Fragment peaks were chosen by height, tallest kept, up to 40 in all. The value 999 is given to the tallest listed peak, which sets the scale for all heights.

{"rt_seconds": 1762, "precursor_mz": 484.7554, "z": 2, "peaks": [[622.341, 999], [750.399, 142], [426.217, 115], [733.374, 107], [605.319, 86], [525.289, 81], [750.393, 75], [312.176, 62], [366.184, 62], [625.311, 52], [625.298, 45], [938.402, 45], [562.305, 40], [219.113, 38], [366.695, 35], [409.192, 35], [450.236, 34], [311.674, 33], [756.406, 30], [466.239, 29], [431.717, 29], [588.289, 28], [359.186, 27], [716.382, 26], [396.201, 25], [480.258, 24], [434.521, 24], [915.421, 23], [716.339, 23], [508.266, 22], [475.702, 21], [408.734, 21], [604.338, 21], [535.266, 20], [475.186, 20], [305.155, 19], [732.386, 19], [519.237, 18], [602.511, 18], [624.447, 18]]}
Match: AFQPVNHR (99%)
Modifications: none
Formula: C43H65N15O11
Theoretical neutral mass: 967.4988 Da
Bond coverage: 5 of 7
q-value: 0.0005
Protein's organism: Caulobacter vibrioides
Residues the ladder does not order: A1-F2, H7-R8
Fragment assignments: 622.341 -> y5; 750.399 -> y6; 426.217 -> y3; 733.374 -> y6-NH3; 605.319 -> y5-NH3; 525.289 -> y4; 312.176 -> y2; 219.113 -> b2; 409.192 -> y3-NH3; 311.674 -> y5++; 508.266 -> y4-NH3

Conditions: The sample was obtained from Caulobacter vibrioides NA1000. Sample details: strain: NA1000; material: whole cells. For digestion, trypsin was used. Source instrument: timsTOF Pro.